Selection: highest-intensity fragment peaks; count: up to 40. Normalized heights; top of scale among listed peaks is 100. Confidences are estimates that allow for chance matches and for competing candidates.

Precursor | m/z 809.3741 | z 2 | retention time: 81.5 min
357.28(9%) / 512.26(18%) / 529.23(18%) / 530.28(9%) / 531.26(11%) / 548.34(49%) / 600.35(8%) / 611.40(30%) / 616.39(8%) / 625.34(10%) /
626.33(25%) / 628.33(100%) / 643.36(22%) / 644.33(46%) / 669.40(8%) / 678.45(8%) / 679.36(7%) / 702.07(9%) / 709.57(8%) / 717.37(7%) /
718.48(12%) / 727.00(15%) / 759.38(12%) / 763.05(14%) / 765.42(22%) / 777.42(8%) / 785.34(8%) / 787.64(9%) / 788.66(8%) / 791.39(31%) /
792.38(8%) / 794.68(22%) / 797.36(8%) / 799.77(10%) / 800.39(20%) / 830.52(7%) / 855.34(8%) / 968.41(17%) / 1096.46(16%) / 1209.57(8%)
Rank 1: IHEDSDSALQLQDF
Certainty: strong
PTMs: none | Theoretical neutral mass: 1616.7318 Da | Error: +1.1 ppm | Backbone bonds with an ion: 5 of 13 | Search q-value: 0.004 | Termini: one end was not made by the enzyme | Stretches of unproven order: I1-A8, Q12-D13
Fragment ions: 855.34: b8, 968.41: b9, 1096.46: b10, 1209.57: b11, 727.00: b13^2+, 800.39: prec-18^2+

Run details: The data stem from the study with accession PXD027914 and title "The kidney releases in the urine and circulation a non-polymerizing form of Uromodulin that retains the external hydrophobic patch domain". Sampled organism(s): Homo sapiens. The sample: method: Orbitrap Fusion Lumos, chymotrypsin digest, CID. Digestion protease: chymotrypsin. Spectra were acquired by CID fragmentation. Expect fragment mass errors of up to 0.5 m/z.